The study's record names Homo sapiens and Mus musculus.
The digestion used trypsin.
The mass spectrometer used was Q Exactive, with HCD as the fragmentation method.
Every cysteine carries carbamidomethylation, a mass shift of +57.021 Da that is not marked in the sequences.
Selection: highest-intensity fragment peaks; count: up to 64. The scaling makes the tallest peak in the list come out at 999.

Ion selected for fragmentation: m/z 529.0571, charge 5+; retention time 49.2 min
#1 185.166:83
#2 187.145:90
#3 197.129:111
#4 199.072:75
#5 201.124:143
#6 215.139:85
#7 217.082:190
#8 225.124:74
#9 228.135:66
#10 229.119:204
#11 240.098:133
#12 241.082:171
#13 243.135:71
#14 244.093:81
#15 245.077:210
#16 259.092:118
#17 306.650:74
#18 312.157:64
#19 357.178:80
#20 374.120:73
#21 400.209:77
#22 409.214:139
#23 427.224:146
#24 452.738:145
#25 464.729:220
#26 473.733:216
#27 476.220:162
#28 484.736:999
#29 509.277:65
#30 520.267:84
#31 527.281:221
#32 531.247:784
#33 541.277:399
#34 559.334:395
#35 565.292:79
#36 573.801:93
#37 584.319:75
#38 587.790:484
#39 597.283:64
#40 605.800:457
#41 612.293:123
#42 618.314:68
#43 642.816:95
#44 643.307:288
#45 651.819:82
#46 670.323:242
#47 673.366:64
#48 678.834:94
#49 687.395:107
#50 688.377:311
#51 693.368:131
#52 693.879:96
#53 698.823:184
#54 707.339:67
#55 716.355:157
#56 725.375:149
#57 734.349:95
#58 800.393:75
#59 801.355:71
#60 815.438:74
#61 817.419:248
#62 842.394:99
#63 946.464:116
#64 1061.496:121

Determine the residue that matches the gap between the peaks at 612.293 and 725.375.
They sit 113.082 apart, and that matches leucine or isoleucine (L/I) (residue mass 113.084).

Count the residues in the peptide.
22 residues.

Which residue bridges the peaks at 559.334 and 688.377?
The spacing comes out at 129.043. That corresponds to glutamate (E), residue mass 129.043.

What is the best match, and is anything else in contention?
KM[Oxidation]QAHIQDLEEQLDEEEGARQK
Match confidence: 99%

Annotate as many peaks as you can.
484.736 -> b8^2+, 531.247 -> y9^2+, 587.790 -> y10^2+, 605.800 -> b10^2+, 541.277 -> b9^2+, 559.334 -> y5, 688.377 -> y6, 643.307 -> y11-17^2+, 817.419 -> y7, 670.323 -> b11^2+, 464.729 -> y8-18^2+, 473.733 -> y8^2+, 245.077 -> internal-DE, 229.119 -> b4-18^2+, 217.082 -> internal-DE-28, 241.082 -> internal-EE-18, 476.220 -> b8-17^2+, 725.375 -> b6, 427.224 -> b7^2+, 409.214 -> y7^2+, 612.293 -> b5, 1061.496 -> y9, 259.092 -> internal-EE, 946.464 -> y8, 642.816 -> y11-18^2+, 734.349 -> b12^2+, 215.139 -> internal-LE-28, 651.819 -> y11^2+, 244.093 -> internal-QD, 357.178 -> internal-IQD, 400.209 -> y7-18^2+, 800.393 -> y7-17, 225.124 -> internal-LE-18, 306.650 -> b5^2+, 374.120 -> internal-DEE, 243.135 -> internal-LE, 707.339 -> y12-18^2+, 597.283 -> b10-17^2+

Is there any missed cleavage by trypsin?
2, on the C-terminal side of K1 and R20.

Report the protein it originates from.
Myosin-10 (MYH10, P35580, Homo sapiens), residues 947 to 968 (not unique: other genes encoding it, 1).

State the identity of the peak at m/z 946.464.
The peak at m/z 946.464 is the ion y8, which here means the last 8 residues (EEEGARQK), charge 1+.